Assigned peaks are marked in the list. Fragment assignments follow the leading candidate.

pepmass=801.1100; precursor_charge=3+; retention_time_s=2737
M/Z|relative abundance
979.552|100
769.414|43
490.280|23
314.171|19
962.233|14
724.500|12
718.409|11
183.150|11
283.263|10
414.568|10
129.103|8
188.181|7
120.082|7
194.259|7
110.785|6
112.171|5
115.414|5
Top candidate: [+43.0058]-VGIVKGNQVIIEEIPKNLMYT
Match probability: 0.55
Measured neutral mass: 2400.308 Da

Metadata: Sample species: Homo sapiens. Peptide fragmentation: HCD.